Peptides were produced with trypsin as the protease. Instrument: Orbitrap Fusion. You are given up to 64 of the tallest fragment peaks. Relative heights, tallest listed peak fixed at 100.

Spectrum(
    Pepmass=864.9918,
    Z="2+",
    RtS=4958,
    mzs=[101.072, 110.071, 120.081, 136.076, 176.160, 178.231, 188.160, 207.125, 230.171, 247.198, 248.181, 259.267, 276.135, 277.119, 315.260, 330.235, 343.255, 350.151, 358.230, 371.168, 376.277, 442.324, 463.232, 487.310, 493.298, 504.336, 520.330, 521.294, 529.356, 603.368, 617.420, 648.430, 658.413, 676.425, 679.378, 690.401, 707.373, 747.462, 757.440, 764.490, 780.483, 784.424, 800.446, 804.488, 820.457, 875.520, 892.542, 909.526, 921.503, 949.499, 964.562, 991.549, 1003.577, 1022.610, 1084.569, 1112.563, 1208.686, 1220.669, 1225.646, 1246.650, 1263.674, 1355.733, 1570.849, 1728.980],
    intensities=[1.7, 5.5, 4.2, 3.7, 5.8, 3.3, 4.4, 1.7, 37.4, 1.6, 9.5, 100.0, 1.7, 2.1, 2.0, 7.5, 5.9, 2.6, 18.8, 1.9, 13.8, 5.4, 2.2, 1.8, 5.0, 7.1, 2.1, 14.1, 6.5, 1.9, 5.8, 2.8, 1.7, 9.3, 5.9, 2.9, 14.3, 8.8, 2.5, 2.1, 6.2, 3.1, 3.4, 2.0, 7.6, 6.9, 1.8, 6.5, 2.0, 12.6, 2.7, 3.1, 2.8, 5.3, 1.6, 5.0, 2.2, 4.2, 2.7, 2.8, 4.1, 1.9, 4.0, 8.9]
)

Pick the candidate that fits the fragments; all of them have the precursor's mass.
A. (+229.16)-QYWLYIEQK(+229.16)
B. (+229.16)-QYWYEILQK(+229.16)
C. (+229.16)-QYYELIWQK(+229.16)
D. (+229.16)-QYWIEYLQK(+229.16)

D

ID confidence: very high, 99%
Peak annotations: imm. Q 101.072 | imm. Y 136.076 | intact tag 230.171 | a1 330.235 | b1 358.230 | y1 376.277 | int. YWI 463.232 | y2-17 487.310 | a2 493.298 | y2 504.336 | b2 521.294 | y3 617.420 | a3 679.378 | b3 707.373 | y4 780.483 | b4 820.457 | y5 909.526 | a5 921.503 | b5 949.499 | y6 1022.610 | a6 1084.569 | b6 1112.563 | y7 1208.686 | b7 1225.646 | p 1728.980
Likely co-fragmented peptide: (+229.16)-LVSFAQQNM(+15.99)GGGQF, 2+, precursor 864.94. Ions: b2 442.324 | b3 529.356 | b4 676.425 | b5 747.462 | b6 875.520 | b7 1003.577